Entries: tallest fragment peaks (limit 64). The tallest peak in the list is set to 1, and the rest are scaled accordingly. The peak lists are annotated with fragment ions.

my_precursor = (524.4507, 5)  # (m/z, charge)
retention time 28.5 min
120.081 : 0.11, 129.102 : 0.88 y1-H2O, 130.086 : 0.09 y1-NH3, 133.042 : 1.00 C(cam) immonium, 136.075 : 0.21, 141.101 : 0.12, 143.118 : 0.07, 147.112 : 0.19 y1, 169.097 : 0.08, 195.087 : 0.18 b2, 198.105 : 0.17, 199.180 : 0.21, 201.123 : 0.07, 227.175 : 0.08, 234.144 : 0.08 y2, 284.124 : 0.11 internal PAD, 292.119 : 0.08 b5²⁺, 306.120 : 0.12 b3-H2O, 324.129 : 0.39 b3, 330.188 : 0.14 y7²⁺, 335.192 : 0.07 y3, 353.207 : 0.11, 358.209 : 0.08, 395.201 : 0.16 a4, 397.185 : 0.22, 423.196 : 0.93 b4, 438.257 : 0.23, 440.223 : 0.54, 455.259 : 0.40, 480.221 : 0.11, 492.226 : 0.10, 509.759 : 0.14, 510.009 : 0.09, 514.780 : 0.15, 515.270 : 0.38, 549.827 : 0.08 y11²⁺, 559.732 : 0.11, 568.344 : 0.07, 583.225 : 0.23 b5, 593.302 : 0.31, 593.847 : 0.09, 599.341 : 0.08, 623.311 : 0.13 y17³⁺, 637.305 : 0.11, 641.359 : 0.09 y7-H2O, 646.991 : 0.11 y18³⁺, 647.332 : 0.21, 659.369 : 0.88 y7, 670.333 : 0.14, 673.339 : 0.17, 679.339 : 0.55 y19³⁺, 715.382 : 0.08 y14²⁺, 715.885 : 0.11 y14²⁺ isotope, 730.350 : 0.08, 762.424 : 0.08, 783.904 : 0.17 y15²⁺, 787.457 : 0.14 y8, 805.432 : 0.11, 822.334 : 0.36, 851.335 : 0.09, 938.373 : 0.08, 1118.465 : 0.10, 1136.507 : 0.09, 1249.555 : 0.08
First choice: HGEVC[+57.0215]PADWHEDSPTIKPGVATSK
Est. probability: 0.99
Precursor error: -2.3 ppm | Backbone bonds with an ion: 14 of 23 | From protein: Probable peroxiredoxin prdx-3 (prdx-3, Q21824) | Residues: 195-218 | Species: Caenorhabditis elegans | Observed mass: 2617.217 Da

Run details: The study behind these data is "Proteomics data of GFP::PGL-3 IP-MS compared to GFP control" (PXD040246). Material from Caenorhabditis elegans was analysed. Recorded for this sample: material: embryos; treatment: heat stress (26 °C); extract: GFP-Trap immunoprecipitation. Protease used: trypsin. Peptides were fragmented with HCD and the spectra were recorded on Orbitrap Exploris 480.